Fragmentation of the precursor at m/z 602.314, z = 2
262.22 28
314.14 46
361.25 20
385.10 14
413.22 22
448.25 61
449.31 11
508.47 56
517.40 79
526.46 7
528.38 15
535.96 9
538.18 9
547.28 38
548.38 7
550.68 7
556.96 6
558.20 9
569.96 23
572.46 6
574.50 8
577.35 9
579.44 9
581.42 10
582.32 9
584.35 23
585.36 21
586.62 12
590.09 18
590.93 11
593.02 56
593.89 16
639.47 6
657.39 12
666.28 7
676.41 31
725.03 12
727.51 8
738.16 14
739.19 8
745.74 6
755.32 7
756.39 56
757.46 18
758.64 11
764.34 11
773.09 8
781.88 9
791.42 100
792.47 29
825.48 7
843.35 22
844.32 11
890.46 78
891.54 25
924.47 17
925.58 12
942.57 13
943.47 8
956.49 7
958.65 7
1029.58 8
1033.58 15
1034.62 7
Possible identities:
1) GLE(+14.02)VDEVSVSR (prob. 90%)
Modified residues: methylation on E3
Chemical formula: C50H86N14O20
Theoretical neutral mass: 1202.6143 Da
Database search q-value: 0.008
Residues the ladder does not order: G1-L2
Ions assigned: 262.22: y2, 361.25: y3, 448.25: y4, 547.28: y5, 676.41: y6, 791.42: y7, 890.46: y8, 1033.58: y9, 517.40: y9²⁺, 314.14: b3, 413.22: b4, 528.38: b5, 657.39: b6, 756.39: b7, 843.35: b8, 942.57: b9, 1029.58: b10, 825.48: b8-H2O, 924.47: b9-H2O, 593.02: parent-H2O²⁺, 449.31: y4+i, 548.38: y5+i, 757.46: b7+i, 792.47: y7+i, 844.32: b8+i, 891.54: y8+i, 925.58: b9-H2O+i, 943.47: b9+i, 1034.62: y9+i

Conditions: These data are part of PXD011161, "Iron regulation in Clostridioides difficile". The sample is from Clostridioides difficile 050-P50-2011. Cells lysed by sonication in urea/thiourea/CHAPS buffer, acetone precipitation, SDS-PAGE with lanes cut into 10 slices, in-gel trypsin digestion; nanoLC (self-packed C18, 80 min acetic acid/acetonitrile gradient) on an Orbitrap Elite. Sample conditions: material: cells (cytoplasmic proteome); genotype: wild type; treatment: low iron; dose: 0.2 µM iron; time: exponential growth phase; medium: Clostridium difficile minimal medium (CDMM). Enzyme used for proteolysis: trypsin. The measurements used LTQ Orbitrap Elite as the mass spectrometer and CID for fragmentation. Low-resolution MS/MS; allow 0.5 m/z on fragment masses.